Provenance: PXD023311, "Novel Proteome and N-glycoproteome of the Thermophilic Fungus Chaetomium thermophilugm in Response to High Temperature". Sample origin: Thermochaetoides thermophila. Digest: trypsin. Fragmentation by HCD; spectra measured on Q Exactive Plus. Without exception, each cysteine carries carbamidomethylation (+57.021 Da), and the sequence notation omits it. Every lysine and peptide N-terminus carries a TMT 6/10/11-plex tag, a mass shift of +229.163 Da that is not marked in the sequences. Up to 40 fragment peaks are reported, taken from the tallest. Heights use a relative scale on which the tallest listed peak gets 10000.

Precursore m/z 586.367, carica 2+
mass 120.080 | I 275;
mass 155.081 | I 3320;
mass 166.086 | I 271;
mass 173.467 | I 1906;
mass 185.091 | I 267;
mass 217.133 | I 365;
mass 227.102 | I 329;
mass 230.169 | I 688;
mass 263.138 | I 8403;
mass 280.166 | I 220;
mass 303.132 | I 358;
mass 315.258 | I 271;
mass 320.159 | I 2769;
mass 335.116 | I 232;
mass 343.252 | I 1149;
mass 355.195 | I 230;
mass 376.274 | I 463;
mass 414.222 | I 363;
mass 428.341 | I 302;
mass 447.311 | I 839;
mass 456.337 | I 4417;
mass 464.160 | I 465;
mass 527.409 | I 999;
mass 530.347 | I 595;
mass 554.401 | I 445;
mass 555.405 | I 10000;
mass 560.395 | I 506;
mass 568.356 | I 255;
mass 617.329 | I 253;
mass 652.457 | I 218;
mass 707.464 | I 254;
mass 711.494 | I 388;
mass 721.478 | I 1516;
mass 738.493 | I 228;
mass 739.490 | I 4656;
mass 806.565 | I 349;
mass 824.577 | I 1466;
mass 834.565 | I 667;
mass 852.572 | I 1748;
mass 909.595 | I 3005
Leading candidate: LLVPSIGPF
Reliability: confident, 99%
Modifications: only the fixed ones | Chemical formula: C55[13C]4H95N10[15N]O13 | Calculated monoisotopic mass: 1170.7215 Da | Protein's organism: Chaetomium thermophilum | Peptide ends: one end was not made by the enzyme
Identified fragments:
  166.09 y1 +F
  263.14 y2 +P
  320.16 y3 +G
  617.33 y6 +PSI
  343.25 b1 +L
  456.34 b2 +L
  555.41 b3 +V
  652.46 b4 +P
  739.49 b5 +S
  852.57 b6 +I
  909.60 b7 +G
  721.48 b5-H2O
  834.57 b6-H2O
  315.26 a1
  428.34 a2
  527.41 a3
  711.49 a5
  824.58 a6
  155.08 internal GP
  185.09 internal PS
  355.20 internal PSIG
  120.08 F immonium
  230.17 tag ion